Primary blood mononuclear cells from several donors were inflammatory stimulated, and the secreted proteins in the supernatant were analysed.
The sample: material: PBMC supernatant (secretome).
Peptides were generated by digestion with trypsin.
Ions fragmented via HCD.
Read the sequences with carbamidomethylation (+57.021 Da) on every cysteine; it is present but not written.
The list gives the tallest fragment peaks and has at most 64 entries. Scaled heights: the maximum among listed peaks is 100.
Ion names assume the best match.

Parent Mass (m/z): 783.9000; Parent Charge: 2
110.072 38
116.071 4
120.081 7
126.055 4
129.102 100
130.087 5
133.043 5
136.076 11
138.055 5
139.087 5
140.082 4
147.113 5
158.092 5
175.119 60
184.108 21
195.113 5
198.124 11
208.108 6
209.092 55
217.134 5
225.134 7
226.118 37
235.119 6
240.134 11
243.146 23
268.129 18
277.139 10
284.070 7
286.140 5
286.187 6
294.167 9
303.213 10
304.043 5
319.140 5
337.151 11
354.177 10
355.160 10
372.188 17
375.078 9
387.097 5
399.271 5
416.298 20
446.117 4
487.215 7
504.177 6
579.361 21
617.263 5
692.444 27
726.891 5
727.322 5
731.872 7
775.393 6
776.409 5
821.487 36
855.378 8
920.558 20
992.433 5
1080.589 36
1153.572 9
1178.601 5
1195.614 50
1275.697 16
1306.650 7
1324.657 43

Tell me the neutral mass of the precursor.
With 1.00728 as the proton mass, (m/z − 1.00728) × 2 = 1565.785 Da.

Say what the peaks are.
y(1) (175.119), y(2) (303.213), y(3) (416.298), y(4) (579.361), y(5) (692.444), y(6) (821.487), y(7) (920.558), y(8) (1080.589), y(9) (1195.614), y(10) (1324.657), b(2) (243.146), b(3) (372.188), b(4) (487.215), y(1)-NH3 (158.092), y(2)-NH3 (286.187), y(3)-NH3 (399.271), y(10)-H2O (1306.650), b(2)-H2O (225.134), b(2)-NH3 (226.118), b(3)-H2O (354.177), b(3)-NH3 (355.160), precursor-NH3^2 (775.393), int EDCV (504.177), imm(C(cam)) (133.043), imm(Y) (136.076)

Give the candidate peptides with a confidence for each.
NKEDCVEIYIKR
Confidence: 99%
Alternative assignments: none in contention